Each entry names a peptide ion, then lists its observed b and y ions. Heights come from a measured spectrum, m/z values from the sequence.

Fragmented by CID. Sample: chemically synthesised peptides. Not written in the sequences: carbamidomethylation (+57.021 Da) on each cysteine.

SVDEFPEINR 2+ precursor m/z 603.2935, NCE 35
[
(187.108 | 5.0) = b2
(289.162 | 6.0) = y2
(302.135 | 5.0) = b3
(388.208 | 2.0) = y6(2+)
(402.246 | 2.0) = y3
(431.177 | 15.0) = b4
(510.243 | 10.0) = y8(2+)
(531.289 | 3.0) = y4
(559.777 | 22.0) = y9(2+)
(578.246 | 38.0) = b5
(628.341 | 100.0) = y5
(675.298 | 2.0) = b6
(775.410 | 33.0) = y6
(804.341 | 1.0) = b7
(904.452 | 7.0) = y7
(917.425 | 6.0) = b8
(1019.479 | 33.0) = y8
(1031.468 | 2.0) = b9
]

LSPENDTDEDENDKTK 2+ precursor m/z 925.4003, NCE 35
[
(376.255 | 3.0) = y3
(605.325 | 2.0) = y5
(712.295 | 5.0) = y12(2+)
(734.368 | 4.0) = y6
(825.342 | 100.0) = y14(2+)
(849.395 | 3.0) = y7
(852.348 | 1.0) = b15(2+)
(868.858 | 6.0) = y15(2+)
(872.363 | 3.0) = b8
(978.437 | 8.0) = y8
(1093.464 | 4.0) = y9
(1116.433 | 3.0) = b10
(1194.512 | 8.0) = y10
(1309.539 | 3.0) = y11
(1423.582 | 3.0) = y12
(1474.545 | 3.0) = b13
(1649.677 | 1.0) = y14
]

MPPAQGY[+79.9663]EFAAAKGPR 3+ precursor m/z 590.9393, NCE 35
[
(229.101 | 3.0) = b2
(272.172 | 2.0) = y2
(300.185 | 1.0) = y6(2+)
(326.153 | 1.0) = b3
(329.193 | 4.0) = y3
(335.703 | 1.0) = y7(2+)
(397.190 | 2.0) = b4
(409.238 | 2.0) = y8(2+)
(457.288 | 2.0) = y4
(525.249 | 2.0) = b5
(528.325 | 3.0) = y5
(582.270 | 17.0) = b6
(599.362 | 2.0) = y6
(623.784 | 6.0) = y11(2+)
(670.399 | 1.0) = y7
(723.332 | 6.0) = y13(2+)
(771.859 | 100.0) = y14(2+)
(820.385 | 19.0) = y15(2+)
(954.343 | 2.0) = b8
]

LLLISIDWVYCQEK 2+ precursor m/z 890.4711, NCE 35
[
(276.155 | 2.0) = y2
(340.259 | 18.0) = b3
(404.214 | 6.0) = y3
(453.344 | 11.0) = b4
(540.376 | 9.0) = b5
(564.245 | 49.0) = y4
(620.787 | 3.0) = y9(2+)
(653.460 | 10.0) = b6
(664.303 | 2.0) = y10(2+)
(720.845 | 6.0) = y11(2+)
(727.308 | 100.0) = y5
(768.487 | 29.0) = b7
(777.387 | 32.0) = y12(2+)
(826.376 | 47.0) = y6
(833.929 | 2.0) = y13(2+)
(954.566 | 9.0) = b8
(1012.456 | 47.0) = y7
(1053.634 | 26.0) = b9
(1127.483 | 93.0) = y8
(1216.698 | 16.0) = b10
(1240.567 | 28.0) = y9
(1327.599 | 80.0) = y10
(1376.728 | 7.0) = b11
(1440.683 | 17.0) = y11
(1504.787 | 4.0) = b12
(1553.767 | 5.0) = y12
(1633.829 | 12.0) = b13
]

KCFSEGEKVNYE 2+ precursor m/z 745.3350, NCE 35
[
(289.133 | 10.0) = b2
(311.124 | 24.0) = y2
(355.152 | 1.0) = b6(2+)
(391.190 | 2.0) = y6(2+)
(425.167 | 11.0) = y3
(436.201 | 10.0) = b3
(523.233 | 9.0) = b4
(524.235 | 14.0) = y4
(527.738 | 3.0) = y9(2+)
(533.255 | 9.0) = b9(2+)
(590.277 | 30.0) = b10(2+)
(601.272 | 2.0) = y10(2+)
(652.330 | 61.0) = y5
(671.808 | 73.0) = b11(2+)
(681.288 | 27.0) = y11(2+)
(709.297 | 8.0) = b6
(781.373 | 6.0) = y6
(838.394 | 100.0) = y7
(966.435 | 38.0) = b8
(967.437 | 26.0) = y8
(1054.469 | 34.0) = y9
(1065.503 | 54.0) = b9
(1179.546 | 26.0) = b10
(1201.537 | 41.0) = y10
(1361.568 | 53.0) = y11
]

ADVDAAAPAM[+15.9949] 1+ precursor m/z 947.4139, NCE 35
[
(334.143 | 100.0) = y3
(401.167 | 2.0) = b4
(405.180 | 33.0) = y4
(472.204 | 6.0) = b5
(476.217 | 8.0) = y5
(543.241 | 4.0) = b6
(547.254 | 3.0) = y6
(614.278 | 81.0) = b7
(662.281 | 4.0) = y7
(711.331 | 4.0) = b8
(761.350 | 4.0) = y8
(782.368 | 24.0) = b9
]

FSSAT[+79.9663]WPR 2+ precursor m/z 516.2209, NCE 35
[
(175.119 | 4.0) = y1
(235.108 | 18.0) = b2
(272.172 | 26.0) = y2
(320.136 | 3.0) = y4(2+)
(322.140 | 2.0) = b3
(355.655 | 2.0) = y5(2+)
(393.177 | 5.0) = b4
(399.171 | 11.0) = y6(2+)
(442.687 | 5.0) = y7(2+)
(458.251 | 100.0) = y3
(574.191 | 1.0) = b5
(639.265 | 8.0) = y4
(710.302 | 6.0) = y5
(760.270 | 4.0) = b6
(797.334 | 53.0) = y6
(857.323 | 2.0) = b7
(884.366 | 10.0) = y7
]

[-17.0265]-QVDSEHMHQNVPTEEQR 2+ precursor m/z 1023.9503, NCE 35
[
(303.178 | 4.0) = y2
(432.220 | 5.0) = y3
(561.263 | 7.0) = y4
(619.300 | 2.0) = y10(2+)
(662.310 | 3.0) = y5
(679.268 | 28.0) = b6
(743.823 | 2.0) = b13(2+)
(753.349 | 17.0) = y12(2+)
(759.363 | 100.0) = y6
(808.344 | 1.0) = b14(2+)
(810.309 | 18.0) = b7
(817.871 | 2.0) = y13(2+)
(858.432 | 16.0) = y7
(861.387 | 42.0) = y14(2+)
(918.900 | 2.0) = y15(2+)
(947.368 | 18.0) = b8
(972.474 | 24.0) = y8
(1075.426 | 14.0) = b9
(1100.533 | 24.0) = y9
(1189.469 | 18.0) = b10
(1237.592 | 38.0) = y10
(1288.537 | 52.0) = b11
(1368.632 | 14.0) = y11
(1505.691 | 1.0) = y12
(1615.681 | 3.0) = b14
(1744.723 | 4.0) = b15
(1872.782 | 2.0) = b16
]

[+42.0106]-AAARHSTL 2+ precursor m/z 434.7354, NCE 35
[
(132.102 | 2.0) = y1
(185.092 | 8.0) = b2
(233.150 | 14.0) = y2
(256.129 | 2.0) = b3
(275.148 | 9.0) = b5(2+)
(307.174 | 1.0) = y5(2+)
(318.664 | 22.0) = b6(2+)
(320.182 | 5.0) = y3
(342.693 | 16.0) = y6(2+)
(369.188 | 81.0) = b7(2+)
(378.212 | 100.0) = y7(2+)
(412.230 | 30.0) = b4
(457.241 | 10.0) = y4
(549.289 | 40.0) = b5
(613.342 | 14.0) = y5
(636.321 | 24.0) = b6
(684.379 | 12.0) = y6
(737.369 | 5.0) = b7
(755.416 | 11.0) = y7
]

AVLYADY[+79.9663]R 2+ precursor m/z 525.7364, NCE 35
[
(171.113 | 14.0) = b2
(284.197 | 33.0) = b3
(384.142 | 2.0) = y5(2+)
(418.149 | 25.0) = y2
(440.684 | 100.0) = y6(2+)
(447.260 | 22.0) = b4
(490.218 | 7.0) = y7(2+)
(518.297 | 13.0) = b5
(533.176 | 18.0) = y3
(604.213 | 66.0) = y4
(633.324 | 12.0) = b6
(767.276 | 89.0) = y5
(876.354 | 1.0) = b7
(880.360 | 47.0) = y6
]

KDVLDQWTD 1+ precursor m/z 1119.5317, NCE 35
[
(343.198 | 3.0) = b3
(421.172 | 2.0) = y3
(456.282 | 13.0) = b4
(549.230 | 4.0) = y4
(571.309 | 68.0) = b5
(664.257 | 6.0) = y5
(699.367 | 30.0) = b6
(777.341 | 5.0) = y6
(876.410 | 8.0) = y7
(885.446 | 100.0) = b7
(986.494 | 82.0) = b8
(991.437 | 3.0) = y8
]

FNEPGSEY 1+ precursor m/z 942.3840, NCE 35
[
(545.235 | 1.0) = b5
(552.230 | 100.0) = y5
(632.267 | 5.0) = b6
(681.273 | 10.0) = y6
(761.310 | 41.0) = b7
]

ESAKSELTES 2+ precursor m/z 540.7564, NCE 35
[
(217.082 | 36.7) = b2
(235.092 | 26.5) = y2
(252.127 | 4.1) = b5(2+)
(288.119 | 4.1) = b3
(336.140 | 42.8) = y3
(373.190 | 4.1) = b7(2+)
(397.201 | 4.1) = y7(2+)
(416.214 | 10.2) = b4
(423.714 | 6.1) = b8(2+)
(432.719 | 14.3) = y8(2+)
(449.224 | 28.6) = y4
(476.235 | 12.2) = y9(2+)
(488.235 | 100.0) = b9(2+)
(503.246 | 24.5) = b5
(578.267 | 10.2) = y5
(632.289 | 10.2) = b6
(665.299 | 12.2) = y6
(745.373 | 20.4) = b7
(793.394 | 6.1) = y7
(846.420 | 22.4) = b8
(864.431 | 8.2) = y8
(975.463 | 8.2) = b9
]